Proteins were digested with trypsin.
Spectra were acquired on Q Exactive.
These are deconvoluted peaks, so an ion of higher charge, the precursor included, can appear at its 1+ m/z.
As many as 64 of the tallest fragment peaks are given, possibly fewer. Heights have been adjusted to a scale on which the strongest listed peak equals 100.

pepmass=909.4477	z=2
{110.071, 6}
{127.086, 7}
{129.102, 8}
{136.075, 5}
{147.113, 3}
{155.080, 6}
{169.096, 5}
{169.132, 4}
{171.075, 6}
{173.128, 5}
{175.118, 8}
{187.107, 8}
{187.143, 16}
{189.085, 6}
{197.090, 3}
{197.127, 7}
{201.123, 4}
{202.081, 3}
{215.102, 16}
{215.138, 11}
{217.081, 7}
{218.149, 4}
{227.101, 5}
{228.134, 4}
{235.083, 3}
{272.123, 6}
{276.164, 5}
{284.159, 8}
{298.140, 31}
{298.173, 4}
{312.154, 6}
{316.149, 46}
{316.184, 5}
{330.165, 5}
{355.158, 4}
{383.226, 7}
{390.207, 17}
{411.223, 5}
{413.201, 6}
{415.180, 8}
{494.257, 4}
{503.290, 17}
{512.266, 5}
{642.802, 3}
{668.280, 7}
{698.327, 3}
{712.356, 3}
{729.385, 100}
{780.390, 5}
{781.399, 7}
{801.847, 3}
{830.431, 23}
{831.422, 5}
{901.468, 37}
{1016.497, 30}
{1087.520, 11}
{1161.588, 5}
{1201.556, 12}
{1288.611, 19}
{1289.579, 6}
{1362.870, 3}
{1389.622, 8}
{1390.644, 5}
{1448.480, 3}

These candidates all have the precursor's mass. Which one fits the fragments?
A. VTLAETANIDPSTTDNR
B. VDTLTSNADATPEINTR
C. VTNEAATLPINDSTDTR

Select B (VDTLTSNADATPEINTR).

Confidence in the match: 99%
Peak annotations: int TS-H2O = 171.08, y_1 = 175.12, a_2 = 187.11, int TL-CO = 187.14, int TS = 189.09, b_2-H2O = 197.09, int TL-H2O = 197.13, int SN = 202.08, b_2 = 215.10, int TL = 215.14, int DT = 217.08, int PE = 227.10, int IN = 228.13, y_2 = 276.16, b_3-H2O = 298.14, int TLT-H2O = 298.17, int DTL-H2O = 312.15, b_3 = 316.15, int TLT = 316.18, int DTL = 330.17, y_3 = 390.21, b_4-H2O = 411.22, y_4 = 503.29, b_5-H2O = 512.27, y_6-NH3 = 712.36, y_6 = 729.39, y_7 = 830.43, y_8 = 901.47, y_9 = 1016.50, y_12 = 1288.61